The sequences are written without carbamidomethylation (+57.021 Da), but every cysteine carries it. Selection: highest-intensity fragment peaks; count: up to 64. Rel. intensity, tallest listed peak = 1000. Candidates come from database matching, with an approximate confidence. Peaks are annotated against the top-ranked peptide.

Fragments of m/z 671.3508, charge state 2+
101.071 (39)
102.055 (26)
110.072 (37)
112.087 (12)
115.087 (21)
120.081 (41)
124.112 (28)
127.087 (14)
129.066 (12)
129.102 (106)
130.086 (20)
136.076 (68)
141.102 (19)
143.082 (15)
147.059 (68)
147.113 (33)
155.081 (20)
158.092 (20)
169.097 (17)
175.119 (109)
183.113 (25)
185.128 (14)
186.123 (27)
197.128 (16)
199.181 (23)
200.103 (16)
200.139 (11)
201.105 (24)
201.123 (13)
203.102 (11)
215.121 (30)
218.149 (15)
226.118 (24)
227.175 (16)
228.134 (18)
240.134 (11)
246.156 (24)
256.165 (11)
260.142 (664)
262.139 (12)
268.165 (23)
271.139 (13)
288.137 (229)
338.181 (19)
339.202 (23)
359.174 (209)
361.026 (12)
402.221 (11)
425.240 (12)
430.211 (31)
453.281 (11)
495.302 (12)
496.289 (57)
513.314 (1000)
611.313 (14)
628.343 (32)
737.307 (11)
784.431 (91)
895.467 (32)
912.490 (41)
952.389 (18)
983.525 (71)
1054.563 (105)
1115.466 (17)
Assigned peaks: imm Q (101.07); imm R-NH3 (112.09); AA-CO internal (115.09); PG-CO internal (127.09); AA internal (143.08); a1 (147.06); PG internal (155.08); y1-NH3 (158.09); y1 (175.12); LA internal (185.13); AQ internal (200.10); y2 (246.16); LAA internal (256.17); a2 (260.14); PGL internal (268.17); AAQ internal (271.14); b2 (288.14); PGLA internal (339.20); b3 (359.17); b4 (430.21); y5-NH3 (496.29); y5 (513.31); y6-NH3 (611.31); y6 (628.34); y8 (784.43); y9-NH3 (895.47); y9 (912.49); y10 (983.53); y11 (1054.56)
Potential peptides:
#1 [+43.0058]-MLAAQGVDPGLAR, 99%
Elemental formula: C56H96N18O18S
Monoisotopic mass: 1340.6871 Da
Intensity explained: 79%
Bond coverage: 8 of 12
Protein match: Thymidine phosphorylase (TYMP, P19971)

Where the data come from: Biological source: Homo sapiens. Sample details: material: peripheral blood mononuclear cells; treatment: inflammatory stimulation; extract: cytoplasmic protein fraction; method: Q Exactive, shotgun LC-MS/MS. The proteins had been digested by trypsin. The fragmentation method was HCD.